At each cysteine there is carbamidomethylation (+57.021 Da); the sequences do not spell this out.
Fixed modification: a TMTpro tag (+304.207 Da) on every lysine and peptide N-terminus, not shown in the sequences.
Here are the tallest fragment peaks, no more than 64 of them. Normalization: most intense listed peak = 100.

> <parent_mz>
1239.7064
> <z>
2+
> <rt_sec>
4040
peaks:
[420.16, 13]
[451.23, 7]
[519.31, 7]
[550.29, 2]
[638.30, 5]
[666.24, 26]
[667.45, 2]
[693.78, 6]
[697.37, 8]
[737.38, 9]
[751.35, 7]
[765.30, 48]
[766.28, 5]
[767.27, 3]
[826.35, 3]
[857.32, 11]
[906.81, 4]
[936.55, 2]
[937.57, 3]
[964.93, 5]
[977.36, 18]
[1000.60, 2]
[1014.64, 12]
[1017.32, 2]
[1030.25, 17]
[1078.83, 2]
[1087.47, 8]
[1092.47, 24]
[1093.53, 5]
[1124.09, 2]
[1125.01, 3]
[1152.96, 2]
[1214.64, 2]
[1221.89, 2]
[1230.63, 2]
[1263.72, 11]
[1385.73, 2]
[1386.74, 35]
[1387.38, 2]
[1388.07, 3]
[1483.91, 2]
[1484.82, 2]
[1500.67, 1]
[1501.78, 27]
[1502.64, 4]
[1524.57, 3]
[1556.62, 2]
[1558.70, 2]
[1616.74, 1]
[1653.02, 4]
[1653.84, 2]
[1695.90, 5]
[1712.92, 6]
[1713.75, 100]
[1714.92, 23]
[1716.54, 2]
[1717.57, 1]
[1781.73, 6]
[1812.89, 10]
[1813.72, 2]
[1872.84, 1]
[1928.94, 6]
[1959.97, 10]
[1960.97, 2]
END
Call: DVFVPDDKQEFVK
Certainty: near certain, 99%
Theoretical neutral mass: 2477.3988 Da | Precursor mass error: -0.2 ppm | Source protein: Myosin-7 (MYH7, P12883) | Position in protein: 36-48 | Precursor neutral mass: 2477.398 Da
Identified fragments: 1713.75 [y9] | 765.30 [b4] | 1386.74 [y6] | 1501.78 [y7] | 666.24 [b3] | 1092.47 [b7] | 1714.92 [y9 iso1] | 977.36 [b6] | 1030.25 [y12²⁺] | 420.16 [b1] | 1014.64 [b12²⁺] | 857.32 [y9²⁺] | 1812.89 [y10] | 1959.97 [y11] | 737.38 [a4] | 697.37 [y3] | 519.31 [b2] | 451.23 [y1] | 751.35 [y7²⁺] | 693.78 [y6²⁺] | 1781.73 [b10] | 1928.94 [b11] | 1695.90 [y9-H2O] | 638.30 [a3] | 964.93 [b11²⁺] | 766.28 [b4 iso1] | 1093.53 [b7 iso1] | 906.81 [y10²⁺] | 1502.64 [y7 iso1] | 826.35 [y4] | 1484.82 [y7-NH3] | 550.29 [y2] | 1960.97 [y11 iso1] | 1813.72 [y10 iso1]

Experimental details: The sample derives from Homo sapiens. Digestion: trypsin. Spectra were recorded on Orbitrap Fusion Lumos using CID fragmentation. The fragment scans are low resolution (about ±0.5 m/z).